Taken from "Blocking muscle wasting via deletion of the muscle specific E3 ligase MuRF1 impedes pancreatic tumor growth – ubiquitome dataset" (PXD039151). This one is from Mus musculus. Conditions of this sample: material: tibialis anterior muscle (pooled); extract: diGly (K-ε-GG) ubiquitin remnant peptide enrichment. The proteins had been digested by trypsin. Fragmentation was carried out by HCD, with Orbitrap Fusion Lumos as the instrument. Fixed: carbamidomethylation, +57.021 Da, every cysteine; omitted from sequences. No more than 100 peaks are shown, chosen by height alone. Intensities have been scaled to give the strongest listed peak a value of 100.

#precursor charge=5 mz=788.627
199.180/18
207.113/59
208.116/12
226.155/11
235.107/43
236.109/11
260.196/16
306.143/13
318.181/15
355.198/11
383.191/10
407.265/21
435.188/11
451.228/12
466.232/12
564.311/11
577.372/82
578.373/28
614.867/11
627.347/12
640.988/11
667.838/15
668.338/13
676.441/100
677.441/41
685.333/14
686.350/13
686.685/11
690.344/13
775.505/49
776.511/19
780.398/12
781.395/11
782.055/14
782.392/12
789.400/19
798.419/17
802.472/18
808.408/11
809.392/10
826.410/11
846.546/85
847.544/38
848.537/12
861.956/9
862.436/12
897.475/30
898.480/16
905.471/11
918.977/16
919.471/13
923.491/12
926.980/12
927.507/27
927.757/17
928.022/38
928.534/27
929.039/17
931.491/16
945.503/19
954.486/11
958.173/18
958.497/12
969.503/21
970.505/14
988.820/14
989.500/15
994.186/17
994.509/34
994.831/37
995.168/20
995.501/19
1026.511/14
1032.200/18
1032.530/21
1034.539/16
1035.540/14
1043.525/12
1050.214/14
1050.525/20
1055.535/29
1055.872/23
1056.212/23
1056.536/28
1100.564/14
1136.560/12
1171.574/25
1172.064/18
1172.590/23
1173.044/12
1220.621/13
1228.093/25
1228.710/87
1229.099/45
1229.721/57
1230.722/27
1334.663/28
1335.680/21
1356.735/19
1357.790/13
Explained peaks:
y2	260.196
y3	407.265
y5	577.372
y6	676.441
y7	775.505
y8	846.546
y12	1228.710
y12²⁺	614.867
y18²⁺	928.022
b2	235.107
b3	306.143
b4	435.188
b6	685.333
b7	798.419
b8	897.475
b9	1034.539
b10	1220.621
b11	1334.663
b11²⁺	667.838
b13²⁺	780.398
b14²⁺	861.956
b15²⁺	918.977
b16²⁺	969.503
b20²⁺	1171.574
b21²⁺	1228.093
b28³⁺	1055.535
a2	207.113
internal-PK	226.155
internal-GIF	318.181
internal-PDGI	383.191
internal-AELH	451.228
a2 isotope	208.116
b2 isotope	236.109
y5 isotope	578.373
b11²⁺ isotope	668.338
y6 isotope	677.441
y7 isotope	776.511
y8 isotope	847.544
b8 isotope	898.480
b15²⁺ isotope	919.471
b9 isotope	1035.540
b28³⁺ isotope	1055.872
b28³⁺ 2nd isotope	1056.212
y12 isotope	1229.721
y12 2nd isotope	1230.722
Proposed sequence: YAAELHLVHWNPKYNTFGEALKQPDGIAVVGIFLK - very high, 99%
Monoisotopic mass: 3938.0883 Da; Matched intensity: 58%; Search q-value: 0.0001; Protein match: Carbonic anhydrase 3 (Ca3, P16015); Precursor neutral mass: 3938.099 Da